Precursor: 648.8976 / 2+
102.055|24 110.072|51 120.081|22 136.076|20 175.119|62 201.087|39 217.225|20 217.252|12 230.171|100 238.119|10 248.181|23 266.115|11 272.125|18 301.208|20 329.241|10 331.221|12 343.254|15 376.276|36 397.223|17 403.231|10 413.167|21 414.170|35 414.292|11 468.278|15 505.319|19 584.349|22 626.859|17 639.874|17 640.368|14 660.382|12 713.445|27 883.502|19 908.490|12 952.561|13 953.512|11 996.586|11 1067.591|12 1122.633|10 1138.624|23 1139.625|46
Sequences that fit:
- [TMT6plex]-ALGIEPAAVAR [0.99]
Calculated monoisotopic mass: 1295.7764 Da
Precursor error: +3.3 ppm
Cleavages seen: 5 of 10
Protein: Immunity-related GTPase Q (Irgq, A0ABK0M2S5)
Taxon: Rattus norvegicus
Precursor neutral mass: 1295.781 Da
Peak identities:
102.055|24[imm(E)] 110.072|51[n/a] 120.081|22[n/a] 136.076|20[n/a] 175.119|62[y1] 201.087|39[n/a] 217.225|20[n/a] 217.252|12[n/a] 230.171|100[whole tag] 238.119|10[n/a] 248.181|23[n/a] 266.115|11[n/a] 272.125|18[n/a] 301.208|20[b1] 329.241|10[n/a] 331.221|12[n/a] 343.254|15[n/a] 376.276|36[n/a] 397.223|17[n/a] 403.231|10[n/a] 413.167|21[n/a] 414.170|35[n/a] 414.292|11[b2] 468.278|15[n/a] 505.319|19[n/a] 584.349|22[y6] 626.859|17[n/a] 639.874|17[n/a] 640.368|14[n/a] 660.382|12[n/a] 713.445|27[b5] 883.502|19[y9] 908.490|12[n/a] 952.561|13[b8] 953.512|11[n/a] 996.586|11[y10] 1067.591|12[n/a] 1122.633|10[n/a] 1138.624|23[n/a] 1139.625|46[n/a]

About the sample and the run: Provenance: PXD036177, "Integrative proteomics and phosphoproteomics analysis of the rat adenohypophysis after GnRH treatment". Taxon: Rattus norvegicus. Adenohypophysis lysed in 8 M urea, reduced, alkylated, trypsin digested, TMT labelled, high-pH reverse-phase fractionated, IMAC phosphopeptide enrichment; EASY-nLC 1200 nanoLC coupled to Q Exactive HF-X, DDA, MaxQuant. The sample: material: adenohypophysis; multiplexed conditions: negative control and GnRH (gonadorelin) treated. The protease used was trypsin. Fragmentation: HCD.